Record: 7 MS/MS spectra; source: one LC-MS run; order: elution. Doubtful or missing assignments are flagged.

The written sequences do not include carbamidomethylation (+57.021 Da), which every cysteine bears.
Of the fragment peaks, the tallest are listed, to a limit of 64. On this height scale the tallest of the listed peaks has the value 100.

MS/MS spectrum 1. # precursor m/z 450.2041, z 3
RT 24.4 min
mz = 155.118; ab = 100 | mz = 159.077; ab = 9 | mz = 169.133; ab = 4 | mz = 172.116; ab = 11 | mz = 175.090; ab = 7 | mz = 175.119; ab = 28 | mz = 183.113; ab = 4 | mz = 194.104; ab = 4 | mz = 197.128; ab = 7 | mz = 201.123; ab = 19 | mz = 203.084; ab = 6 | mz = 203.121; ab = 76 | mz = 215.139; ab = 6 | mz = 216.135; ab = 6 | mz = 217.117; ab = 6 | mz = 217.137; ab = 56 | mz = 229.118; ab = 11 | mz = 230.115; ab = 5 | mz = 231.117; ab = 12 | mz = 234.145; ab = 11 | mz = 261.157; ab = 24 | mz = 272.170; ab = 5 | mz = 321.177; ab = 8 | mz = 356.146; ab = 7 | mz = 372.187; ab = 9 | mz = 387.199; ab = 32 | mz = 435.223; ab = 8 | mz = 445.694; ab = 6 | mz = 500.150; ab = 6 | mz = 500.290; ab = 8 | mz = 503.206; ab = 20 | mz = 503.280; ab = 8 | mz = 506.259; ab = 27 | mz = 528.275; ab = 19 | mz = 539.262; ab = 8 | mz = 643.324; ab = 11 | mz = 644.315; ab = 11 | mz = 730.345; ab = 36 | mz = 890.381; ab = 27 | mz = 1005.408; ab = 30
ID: VMIDCSHANSSK
ID confidence: confident
Mods: only the fixed ones
Matched intensity: 45%
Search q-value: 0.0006
Observed mass: 1347.590 Da
Peak identities:
* 234.15 = y2
* 321.18 = y3
* 435.22 = y4
* 506.26 = y5
* 643.32 = y6
* 730.35 = y7
* 890.38 = y8
* 445.69 = y8²⁺
* 1005.41 = y9
* 503.21 = y9²⁺
* 231.12 = b2
* 216.14 = y2-H2O
* 217.12 = y2-NH3
* 203.12 = a2
* 201.12 = internal-ID-CO
* 229.12 = internal-ID

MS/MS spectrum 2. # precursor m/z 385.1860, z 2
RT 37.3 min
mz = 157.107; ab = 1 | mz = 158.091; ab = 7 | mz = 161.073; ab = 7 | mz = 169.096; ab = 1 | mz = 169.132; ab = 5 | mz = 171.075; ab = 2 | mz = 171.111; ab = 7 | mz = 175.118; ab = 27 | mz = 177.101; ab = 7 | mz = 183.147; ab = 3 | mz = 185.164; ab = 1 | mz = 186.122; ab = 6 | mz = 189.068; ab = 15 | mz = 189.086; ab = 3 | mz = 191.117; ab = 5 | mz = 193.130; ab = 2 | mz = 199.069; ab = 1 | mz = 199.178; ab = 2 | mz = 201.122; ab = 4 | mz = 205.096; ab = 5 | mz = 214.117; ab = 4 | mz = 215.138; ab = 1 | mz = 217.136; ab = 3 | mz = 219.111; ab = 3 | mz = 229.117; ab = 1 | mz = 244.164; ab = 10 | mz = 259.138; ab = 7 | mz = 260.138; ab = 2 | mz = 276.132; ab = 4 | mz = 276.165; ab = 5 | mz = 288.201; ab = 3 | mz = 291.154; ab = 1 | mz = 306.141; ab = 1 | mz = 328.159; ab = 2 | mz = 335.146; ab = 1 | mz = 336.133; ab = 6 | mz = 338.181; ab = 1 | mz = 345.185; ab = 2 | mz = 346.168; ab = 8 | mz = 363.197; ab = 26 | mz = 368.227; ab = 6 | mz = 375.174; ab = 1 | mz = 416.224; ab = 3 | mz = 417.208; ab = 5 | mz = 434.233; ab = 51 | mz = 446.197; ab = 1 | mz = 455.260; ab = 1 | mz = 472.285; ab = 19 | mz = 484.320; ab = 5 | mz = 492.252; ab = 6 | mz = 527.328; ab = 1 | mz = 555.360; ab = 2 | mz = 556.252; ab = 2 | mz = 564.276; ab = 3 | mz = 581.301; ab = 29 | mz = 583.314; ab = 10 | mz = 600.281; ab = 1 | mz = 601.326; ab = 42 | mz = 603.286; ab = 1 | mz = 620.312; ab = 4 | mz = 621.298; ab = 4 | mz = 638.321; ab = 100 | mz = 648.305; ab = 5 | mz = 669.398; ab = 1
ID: MGFASTR
ID confidence: confident
Mods: none
Matched intensity: 67%
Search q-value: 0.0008
Observed mass: 768.357 Da
Peak identities:
* 175.12 = y1
* 276.17 = y2
* 363.20 = y3
* 434.23 = y4
* 581.30 = y5
* 291.15 = y5²⁺
* 638.32 = y6
* 189.07 = b2
* 336.13 = b3
* 157.11 = y1-H2O
* 158.09 = y1-NH3
* 259.14 = y2-NH3
* 345.19 = y3-H2O
* 346.17 = y3-NH3
* 416.22 = y4-H2O
* 417.21 = y4-NH3
* 564.28 = y5-NH3
* 620.31 = y6-H2O
* 621.30 = y6-NH3
* 161.07 = a2
* 171.08 = internal-ST-H2O
* 177.10 = internal-GF-CO
* 189.09 = internal-ST
* 191.12 = internal-FA-CO
* 205.10 = internal-GF
* 219.11 = internal-FA
* 276.13 = internal-GFA
* 306.14 = internal-FAS

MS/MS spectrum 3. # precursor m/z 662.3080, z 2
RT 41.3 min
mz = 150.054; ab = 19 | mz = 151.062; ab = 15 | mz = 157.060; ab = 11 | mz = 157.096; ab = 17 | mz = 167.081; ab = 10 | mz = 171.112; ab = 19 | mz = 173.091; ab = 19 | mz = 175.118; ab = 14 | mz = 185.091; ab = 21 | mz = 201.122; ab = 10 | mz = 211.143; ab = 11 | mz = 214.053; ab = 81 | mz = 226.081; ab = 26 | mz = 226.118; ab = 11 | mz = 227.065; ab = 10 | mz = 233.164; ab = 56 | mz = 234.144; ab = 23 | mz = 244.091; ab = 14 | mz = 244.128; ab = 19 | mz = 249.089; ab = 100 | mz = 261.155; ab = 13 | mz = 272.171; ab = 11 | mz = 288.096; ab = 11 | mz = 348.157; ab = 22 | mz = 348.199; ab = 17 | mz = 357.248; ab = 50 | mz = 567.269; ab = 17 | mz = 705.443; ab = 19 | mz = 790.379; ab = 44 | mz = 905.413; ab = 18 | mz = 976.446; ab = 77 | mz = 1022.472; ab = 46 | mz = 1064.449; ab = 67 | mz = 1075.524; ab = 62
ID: TM[+15.9949]VADAEDLQSK
ID confidence: probable
Mods: oxidation on M2
Matched intensity: 37%
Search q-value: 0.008
Observed mass: 1322.601 Da
Peak identities:
* 234.14 = y2
* 790.38 = y7
* 905.41 = y8
* 976.45 = y9
* 1075.52 = y10
* 249.09 = b2
* 348.16 = b3
* 185.09 = b2-CH4SO

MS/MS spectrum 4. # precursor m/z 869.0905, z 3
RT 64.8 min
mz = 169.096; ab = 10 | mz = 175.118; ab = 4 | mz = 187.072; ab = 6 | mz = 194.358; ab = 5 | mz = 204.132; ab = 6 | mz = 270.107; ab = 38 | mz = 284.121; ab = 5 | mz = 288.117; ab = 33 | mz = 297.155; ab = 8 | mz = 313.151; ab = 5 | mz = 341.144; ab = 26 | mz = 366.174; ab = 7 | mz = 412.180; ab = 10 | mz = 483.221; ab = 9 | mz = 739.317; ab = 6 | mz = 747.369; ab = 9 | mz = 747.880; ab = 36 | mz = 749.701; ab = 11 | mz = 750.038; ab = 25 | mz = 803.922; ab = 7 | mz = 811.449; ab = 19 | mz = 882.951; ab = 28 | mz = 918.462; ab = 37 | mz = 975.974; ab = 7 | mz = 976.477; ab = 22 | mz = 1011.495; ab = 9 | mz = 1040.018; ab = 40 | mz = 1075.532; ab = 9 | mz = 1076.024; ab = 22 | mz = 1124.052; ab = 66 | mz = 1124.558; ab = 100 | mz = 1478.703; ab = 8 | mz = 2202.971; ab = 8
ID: ADATPAGADASALPGENAVDRPSAAGPR
ID confidence: likely
Alternatives: ADTAPAGADASALPGENAVDRPSAAGPR (unlikely)
Two adjacent residues could be the other way round.
Observed mass: 2604.250 Da
Peak identities for the leading candidate:
* 175.12 = y1
* 811.45 = y8
* 747.37 = y15²⁺
* 803.92 = y16²⁺
* 882.95 = y18²⁺
* 918.46 = y19²⁺
* 1011.50 = y21²⁺
* 1040.02 = y22²⁺
* 1075.53 = y23²⁺
* 1124.05 = y24²⁺
* 187.07 = b2
* 975.97 = b21²⁺
* 341.14 = b4-H2O
* 169.10 = internal-PA
* 270.11 = internal-DAT-H2O
* 284.12 = internal-PGE
* 288.12 = internal-DAT
* 297.16 = internal-PAGA
* 412.18 = internal-PAGAD
* 483.22 = internal-PAGADA
* 1124.56 = y24²⁺ M+1

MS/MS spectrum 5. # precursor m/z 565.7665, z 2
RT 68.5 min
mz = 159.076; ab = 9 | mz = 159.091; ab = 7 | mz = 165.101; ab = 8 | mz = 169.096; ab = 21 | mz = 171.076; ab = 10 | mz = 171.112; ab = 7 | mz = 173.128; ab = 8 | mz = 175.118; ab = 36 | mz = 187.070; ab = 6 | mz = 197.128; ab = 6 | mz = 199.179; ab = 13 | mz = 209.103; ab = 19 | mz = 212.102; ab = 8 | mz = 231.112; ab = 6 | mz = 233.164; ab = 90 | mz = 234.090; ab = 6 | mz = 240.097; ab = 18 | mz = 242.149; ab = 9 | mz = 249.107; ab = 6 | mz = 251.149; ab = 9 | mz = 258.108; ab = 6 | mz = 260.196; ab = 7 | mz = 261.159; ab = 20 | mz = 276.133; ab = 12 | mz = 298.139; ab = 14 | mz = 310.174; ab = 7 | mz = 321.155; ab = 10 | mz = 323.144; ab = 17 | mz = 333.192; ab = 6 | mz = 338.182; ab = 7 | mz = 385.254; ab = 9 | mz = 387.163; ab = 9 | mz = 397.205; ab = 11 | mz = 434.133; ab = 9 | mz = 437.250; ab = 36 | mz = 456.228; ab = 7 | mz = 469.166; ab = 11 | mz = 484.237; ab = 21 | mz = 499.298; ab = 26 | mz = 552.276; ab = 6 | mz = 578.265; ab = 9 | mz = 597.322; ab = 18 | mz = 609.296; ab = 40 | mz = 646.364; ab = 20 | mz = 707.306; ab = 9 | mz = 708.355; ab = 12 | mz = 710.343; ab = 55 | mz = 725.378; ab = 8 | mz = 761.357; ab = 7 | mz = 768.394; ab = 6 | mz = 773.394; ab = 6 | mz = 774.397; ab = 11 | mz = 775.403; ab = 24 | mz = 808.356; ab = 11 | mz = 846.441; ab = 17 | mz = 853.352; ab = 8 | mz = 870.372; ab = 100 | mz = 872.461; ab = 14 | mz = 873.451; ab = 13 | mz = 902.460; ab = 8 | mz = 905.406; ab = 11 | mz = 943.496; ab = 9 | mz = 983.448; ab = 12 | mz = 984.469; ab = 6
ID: FLCTGDVYR
ID confidence: confident
Mods: only the fixed ones
Matched intensity: 44%
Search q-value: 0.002
Observed mass: 1129.518 Da
Peak identities:
* 175.12 = y1
* 338.18 = y2
* 437.25 = y3
* 552.28 = y4
* 609.30 = y5
* 710.34 = y6
* 870.37 = y7
* 983.45 = y8
* 261.16 = b2
* 321.16 = y2-NH3
* 853.35 = y7-NH3
* 233.16 = a2
* 159.08 = internal-TG
* 434.13 = internal-CTGD

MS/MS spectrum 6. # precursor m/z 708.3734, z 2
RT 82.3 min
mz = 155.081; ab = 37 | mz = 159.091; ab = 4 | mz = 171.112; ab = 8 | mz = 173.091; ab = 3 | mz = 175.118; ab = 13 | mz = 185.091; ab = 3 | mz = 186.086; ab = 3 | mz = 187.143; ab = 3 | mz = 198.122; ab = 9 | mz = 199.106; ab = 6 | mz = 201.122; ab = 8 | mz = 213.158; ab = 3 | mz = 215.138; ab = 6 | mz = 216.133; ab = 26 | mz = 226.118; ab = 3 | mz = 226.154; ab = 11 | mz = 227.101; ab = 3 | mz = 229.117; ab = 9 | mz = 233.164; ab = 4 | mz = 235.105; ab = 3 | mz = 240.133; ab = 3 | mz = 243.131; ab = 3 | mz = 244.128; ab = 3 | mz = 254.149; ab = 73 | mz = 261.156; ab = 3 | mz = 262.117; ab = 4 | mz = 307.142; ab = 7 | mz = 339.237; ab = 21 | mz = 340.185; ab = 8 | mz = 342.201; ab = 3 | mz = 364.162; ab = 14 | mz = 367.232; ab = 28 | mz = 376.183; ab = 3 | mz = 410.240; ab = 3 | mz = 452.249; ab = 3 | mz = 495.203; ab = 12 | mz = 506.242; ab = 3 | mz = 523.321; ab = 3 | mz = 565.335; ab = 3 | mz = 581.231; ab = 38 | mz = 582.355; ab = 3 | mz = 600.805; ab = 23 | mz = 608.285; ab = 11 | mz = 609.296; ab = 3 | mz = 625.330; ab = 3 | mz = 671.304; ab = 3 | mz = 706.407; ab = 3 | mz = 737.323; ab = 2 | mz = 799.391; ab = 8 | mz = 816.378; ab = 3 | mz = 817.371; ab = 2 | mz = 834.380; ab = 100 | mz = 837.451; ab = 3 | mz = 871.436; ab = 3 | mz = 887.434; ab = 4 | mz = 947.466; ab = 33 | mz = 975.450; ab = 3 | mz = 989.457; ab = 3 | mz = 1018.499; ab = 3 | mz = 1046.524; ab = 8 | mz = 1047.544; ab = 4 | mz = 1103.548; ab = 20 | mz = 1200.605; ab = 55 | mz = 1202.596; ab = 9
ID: SKPGVLPELMGCK
ID confidence: confident
Mods: only the fixed ones
Matched intensity: 71%
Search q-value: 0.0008
Observed mass: 1414.732 Da
Peak identities:
* 307.14 = y2
* 364.16 = y3
* 495.20 = y4
* 608.29 = y5
* 737.32 = y6
* 834.38 = y7
* 947.47 = y8
* 1046.52 = y9
* 1103.55 = y10
* 1200.61 = y11
* 600.81 = y11²⁺
* 216.13 = b2
* 582.36 = b6
* 198.12 = b2-H2O
* 199.11 = b2-NH3
* 452.25 = b5-NH3
* 565.34 = b6-NH3
* 155.08 = internal-PG
* 213.16 = internal-VL
* 215.14 = internal-EL-CO
* 226.15 = internal-KP
* 227.10 = internal-PE
* 243.13 = internal-EL
* 254.15 = internal-PGV
* 340.19 = internal-LPE
* 367.23 = internal-PGVL

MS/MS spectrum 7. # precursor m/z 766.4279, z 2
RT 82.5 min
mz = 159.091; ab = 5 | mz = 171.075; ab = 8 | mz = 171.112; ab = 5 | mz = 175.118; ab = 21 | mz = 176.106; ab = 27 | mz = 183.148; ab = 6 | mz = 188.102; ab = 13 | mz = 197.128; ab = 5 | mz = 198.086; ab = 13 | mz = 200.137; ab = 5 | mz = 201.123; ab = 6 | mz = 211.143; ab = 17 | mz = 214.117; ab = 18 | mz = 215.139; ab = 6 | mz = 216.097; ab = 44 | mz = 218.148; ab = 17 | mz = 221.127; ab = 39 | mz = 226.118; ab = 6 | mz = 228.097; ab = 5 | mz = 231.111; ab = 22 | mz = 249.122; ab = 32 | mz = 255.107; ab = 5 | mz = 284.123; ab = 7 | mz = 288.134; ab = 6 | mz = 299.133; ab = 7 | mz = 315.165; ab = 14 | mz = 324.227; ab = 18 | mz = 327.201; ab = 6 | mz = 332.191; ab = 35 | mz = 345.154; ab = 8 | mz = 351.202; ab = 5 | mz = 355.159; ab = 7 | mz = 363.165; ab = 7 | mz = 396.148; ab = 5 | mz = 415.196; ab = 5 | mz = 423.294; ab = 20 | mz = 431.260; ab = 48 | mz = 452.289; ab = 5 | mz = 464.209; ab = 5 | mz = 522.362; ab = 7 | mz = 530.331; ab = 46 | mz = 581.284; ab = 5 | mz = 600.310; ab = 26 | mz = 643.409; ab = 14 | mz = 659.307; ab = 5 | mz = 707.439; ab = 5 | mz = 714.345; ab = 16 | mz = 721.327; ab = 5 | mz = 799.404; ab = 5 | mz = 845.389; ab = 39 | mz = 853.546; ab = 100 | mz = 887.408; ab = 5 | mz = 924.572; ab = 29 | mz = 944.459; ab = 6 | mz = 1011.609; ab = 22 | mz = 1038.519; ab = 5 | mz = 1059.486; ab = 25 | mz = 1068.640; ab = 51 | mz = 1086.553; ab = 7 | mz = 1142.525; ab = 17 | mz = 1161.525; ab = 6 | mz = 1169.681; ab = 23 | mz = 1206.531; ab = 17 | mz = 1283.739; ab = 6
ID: FTNTGSAPLIVVNAK
ID confidence: confident
Mods: none
Matched intensity: 65%
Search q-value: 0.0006
Observed mass: 1530.841 Da
Peak identities:
* 218.15 = y2
* 332.19 = y3
* 431.26 = y4
* 530.33 = y5
* 643.41 = y6
* 853.55 = y8
* 924.57 = y9
* 1011.61 = y10
* 1068.64 = y11
* 1169.68 = y12
* 1283.74 = y13
* 249.12 = b2
* 363.17 = b3
* 464.21 = b4
* 200.14 = y2-H2O
* 201.12 = y2-NH3
* 315.17 = y3-NH3
* 231.11 = b2-H2O
* 345.15 = b3-H2O
* 221.13 = a2
* 183.15 = internal-PL-CO
* 188.10 = internal-TN-CO
* 198.09 = internal-TN-H2O
* 211.14 = internal-PL
* 216.10 = internal-TN
* 324.23 = internal-PLI
* 423.29 = internal-PLIV
* 522.36 = internal-PLIVV
Another precursor seems to contribute: GGVIM[+15.9949]DVMNPEQAR, 2+, precursor 766.86. Ions: y1 175.12, b3 214.12, b4 327.20, y5 600.31, y6 714.35, y7 845.39, y8 944.46, y9 1059.49

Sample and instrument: Proteins were subjected to digestion with trypsin. MS used: Q Exactive.